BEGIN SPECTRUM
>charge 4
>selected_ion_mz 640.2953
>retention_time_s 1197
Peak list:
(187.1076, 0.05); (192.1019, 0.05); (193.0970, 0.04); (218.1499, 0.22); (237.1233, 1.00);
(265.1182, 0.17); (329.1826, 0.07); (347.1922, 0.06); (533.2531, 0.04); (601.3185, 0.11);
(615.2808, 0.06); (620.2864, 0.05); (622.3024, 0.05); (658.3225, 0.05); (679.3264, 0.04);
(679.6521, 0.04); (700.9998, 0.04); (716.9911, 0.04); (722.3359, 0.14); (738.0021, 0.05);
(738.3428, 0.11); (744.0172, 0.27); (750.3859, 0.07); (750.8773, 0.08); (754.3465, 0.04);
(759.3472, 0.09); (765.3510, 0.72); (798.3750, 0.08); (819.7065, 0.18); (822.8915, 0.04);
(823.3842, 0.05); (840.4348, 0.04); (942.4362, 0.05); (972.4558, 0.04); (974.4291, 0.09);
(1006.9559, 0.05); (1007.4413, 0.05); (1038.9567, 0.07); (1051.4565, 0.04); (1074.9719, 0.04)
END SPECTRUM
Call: TYEEVERTLDRDHFM(ox)SADEAK - 0.99
Mods: oxidation on M15
Error: +5.1 ppm
Bonds covered: 10 of 20
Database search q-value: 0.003
Source protein: ATP-dependent Clp protease proteolytic subunit (clpP, B8GX16)
Residues: 169-189
Species: Caulobacter vibrioides
Observed mass: 2557.152 Da
Order not fixed by the main ion series: V5-D12, F14-M15, A17-D18, A20-K21
Peak identities:
- 218.1499: y2
- 347.1922: y3
- 533.2531: y5
- 620.2864: y6
- 1051.4565: y9
- 679.3264: y17^3+
- 722.3359: y18^3+
- 765.3510: y19^3+
- 819.7065: y20^3+
- 265.1182: b2
- 754.3465: b12^2+
- 822.8915: b13^2+
- 738.0021: b18^3+
- 329.1826: y3-H2O
- 237.1233: a2
- 738.3428: b18^3+ isotope

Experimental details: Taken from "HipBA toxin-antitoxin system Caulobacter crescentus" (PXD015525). Species: Caulobacter vibrioides NA1000. Recorded for this sample: strain: NA1000; material: cells; genotype: wild type; time: exponential phase; medium: PYE; extract: SCX fraction, IMAC phosphopeptide enrichment. Cleaved with trypsin. Instrument used: Q Exactive. Fragmentation used: HCD.